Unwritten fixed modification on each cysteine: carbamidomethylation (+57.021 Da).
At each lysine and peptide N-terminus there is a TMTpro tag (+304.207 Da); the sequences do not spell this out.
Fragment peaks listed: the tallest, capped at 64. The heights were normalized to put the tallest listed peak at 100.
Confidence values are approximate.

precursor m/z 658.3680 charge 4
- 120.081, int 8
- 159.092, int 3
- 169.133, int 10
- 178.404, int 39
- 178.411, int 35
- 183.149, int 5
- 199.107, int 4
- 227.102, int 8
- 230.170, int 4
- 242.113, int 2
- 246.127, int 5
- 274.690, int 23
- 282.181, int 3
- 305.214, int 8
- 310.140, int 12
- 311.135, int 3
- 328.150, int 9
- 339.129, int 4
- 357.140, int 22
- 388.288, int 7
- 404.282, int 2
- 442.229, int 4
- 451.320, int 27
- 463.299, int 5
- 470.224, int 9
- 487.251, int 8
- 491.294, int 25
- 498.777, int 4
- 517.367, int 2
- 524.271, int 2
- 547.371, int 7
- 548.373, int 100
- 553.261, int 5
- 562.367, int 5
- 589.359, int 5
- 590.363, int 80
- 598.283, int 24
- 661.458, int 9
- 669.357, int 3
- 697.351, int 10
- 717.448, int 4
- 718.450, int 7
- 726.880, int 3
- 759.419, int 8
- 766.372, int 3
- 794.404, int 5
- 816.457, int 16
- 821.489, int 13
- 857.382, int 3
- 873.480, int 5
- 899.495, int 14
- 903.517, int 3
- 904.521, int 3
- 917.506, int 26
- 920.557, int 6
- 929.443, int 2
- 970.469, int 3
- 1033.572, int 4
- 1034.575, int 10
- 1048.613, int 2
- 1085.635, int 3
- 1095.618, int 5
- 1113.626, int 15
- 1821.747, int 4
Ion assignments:
y1+	451.320
y2+	548.373
y2++	274.690
y3+	661.458
y4+	821.489
y5+	920.557
y6+	1048.613
y11++	759.419
b1+	491.294
b2+	590.363
b4+	816.457
b5+	917.506
b7+	1113.626
b5-H2O+	899.495
b7-H2O+	1095.618
a1+	463.299
a2+	562.367
a7+	1085.635
int. TP	199.107
int. PE	227.102
int. PGS	242.113
int. PET-H2O	310.140
int. PET	328.150
int. PGSD	357.140
int. PGSDL	470.224
int. PETPV	524.271
int. PVPGSD	553.261
int. PGSDLQ	598.283
immonium W	159.092
cleaved tag	305.214
Rank 1: WVPETPVPGSDLQVCLPK
Est. probability: 0.99
PTMs: only the fixed ones | Molecular formula: C108[13C]14H194N24[15N]4O33S | Error: -0.2 ppm | Backbone bonds with an ion: 11 of 17 | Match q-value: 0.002 | Taxon: Homo sapiens | Precursor neutral mass: 2629.443 Da

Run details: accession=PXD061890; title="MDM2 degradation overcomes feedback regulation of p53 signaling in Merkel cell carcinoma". The sample under study is from Homo sapiens. The digest was prepared with trypsin. Data were collected with HCD fragmentation on Orbitrap Fusion Lumos.